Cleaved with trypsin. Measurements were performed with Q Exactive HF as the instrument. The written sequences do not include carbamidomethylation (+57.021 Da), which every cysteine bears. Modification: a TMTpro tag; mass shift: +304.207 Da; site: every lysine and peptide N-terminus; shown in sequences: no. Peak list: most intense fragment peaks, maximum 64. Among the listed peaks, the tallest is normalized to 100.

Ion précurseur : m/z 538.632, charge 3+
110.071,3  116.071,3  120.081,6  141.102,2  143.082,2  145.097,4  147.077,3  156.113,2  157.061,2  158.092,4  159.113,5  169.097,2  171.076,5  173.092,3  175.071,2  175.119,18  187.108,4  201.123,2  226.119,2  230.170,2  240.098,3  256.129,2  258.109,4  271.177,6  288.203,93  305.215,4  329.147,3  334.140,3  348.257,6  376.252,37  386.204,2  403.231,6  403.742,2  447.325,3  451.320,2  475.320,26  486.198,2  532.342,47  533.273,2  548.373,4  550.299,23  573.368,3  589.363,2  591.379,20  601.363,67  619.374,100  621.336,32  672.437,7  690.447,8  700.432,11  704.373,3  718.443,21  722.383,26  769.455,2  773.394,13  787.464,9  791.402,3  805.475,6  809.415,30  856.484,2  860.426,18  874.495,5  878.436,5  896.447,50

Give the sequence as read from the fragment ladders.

The precursor ion (m/z 538.632, charge 3+) has a neutral mass of 1612.874 Da.

The y series is read from the C-terminus and starts from water plus a proton (19.018):
y1 175.119: +156.101 = R
y2 288.203: +113.084 = L/I
y3 403.231: +115.028 = D
y4 550.299: +147.068 = F
y5 621.336: +71.037 = A
y6 722.383: +101.047 = T
y7 809.415: +87.032 = S
y8 896.447: +87.032 = S
Going from the last y ion to the whole peptide (MH+): 717.43 = a gap, not read here

b ions in order from the N-terminus, measured from a proton (1.007):
b1 376.252: +375.245 = A with the terminal +304.21
b2 475.320: +99.068 = V
b3 532.342: +57.022 = G
b4 619.374: +87.032 = S
b5 718.443: +99.069 = V
b6 805.475: +87.032 = S

The peptide in the match is AVGSVSSTAFDIR, at 1612.875 Da by calculation. These steps cannot tell L from I.

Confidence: 99%
Matched peaks:
m/z 120.081: imm F
m/z 145.097: internal TA-CO
m/z 147.077: internal SS-CO
m/z 157.061: internal SS-H2O
m/z 158.092: y1-NH3
m/z 159.113: internal SV-CO
m/z 169.097: internal SV-H2O
m/z 173.092: internal TA
m/z 175.071: internal SS
m/z 175.119: y1
m/z 187.108: internal SV
m/z 271.177: y2-NH3
m/z 288.203: y2
m/z 305.215: intact tag
m/z 334.140: internal AFD
m/z 348.257: a1
m/z 376.252: b1
m/z 386.204: y3-NH3
m/z 403.231: y3
m/z 447.325: a2
m/z 475.320: b2
m/z 532.342: b3
m/z 533.273: y4-NH3
m/z 550.299: y4
m/z 591.379: a4
m/z 601.363: b4-H2O
m/z 619.374: b4
m/z 621.336: y5
m/z 690.447: a5
m/z 700.432: b5-H2O
m/z 704.373: y6-H2O
m/z 718.443: b5
m/z 722.383: y6
m/z 787.464: b6-H2O
m/z 791.402: y7-H2O
m/z 805.475: b6
m/z 809.415: y7
m/z 874.495: b7-H2O
m/z 878.436: y8-H2O
m/z 896.447: y8